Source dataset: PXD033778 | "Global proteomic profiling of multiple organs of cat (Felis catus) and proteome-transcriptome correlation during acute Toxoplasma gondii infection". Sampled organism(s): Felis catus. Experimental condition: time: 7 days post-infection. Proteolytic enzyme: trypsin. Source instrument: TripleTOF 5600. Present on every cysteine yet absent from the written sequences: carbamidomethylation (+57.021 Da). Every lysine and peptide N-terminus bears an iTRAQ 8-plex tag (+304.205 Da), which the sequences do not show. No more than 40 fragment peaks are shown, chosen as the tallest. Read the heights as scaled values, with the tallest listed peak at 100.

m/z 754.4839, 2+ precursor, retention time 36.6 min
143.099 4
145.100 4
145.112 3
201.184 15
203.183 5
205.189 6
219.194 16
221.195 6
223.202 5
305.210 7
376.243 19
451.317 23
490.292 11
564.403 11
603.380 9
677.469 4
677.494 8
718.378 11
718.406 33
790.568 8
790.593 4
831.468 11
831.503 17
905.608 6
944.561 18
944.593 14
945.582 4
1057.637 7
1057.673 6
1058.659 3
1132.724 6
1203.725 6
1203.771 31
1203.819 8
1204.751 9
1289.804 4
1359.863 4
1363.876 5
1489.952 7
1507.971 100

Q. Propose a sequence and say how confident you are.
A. ANLDILIK
How sure: 99%

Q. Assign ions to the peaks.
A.
- 376.243: b1
- 451.317: y1
- 490.292: b2
- 564.403: y2
- 603.380: b3
- 677.494: y3
- 718.406: b4
- 790.568: y4
- 831.503: b5
- 905.608: y5
- 944.561: b6
- 1057.673: b7
- 1132.724: y7
- 1507.971: p

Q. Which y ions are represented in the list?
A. y1, y2, y3, y4, y5 and y7.

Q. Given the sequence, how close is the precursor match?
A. The error is -4.1 ppm relative to the theoretical m/z of 754.4870.

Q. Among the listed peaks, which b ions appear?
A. b1, b2, b3, b4, b5, b6 and b7.

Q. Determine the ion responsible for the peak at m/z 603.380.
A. The identity of the m/z 603.380 peak is b3: the first 3 residues (ANL), charge 1+.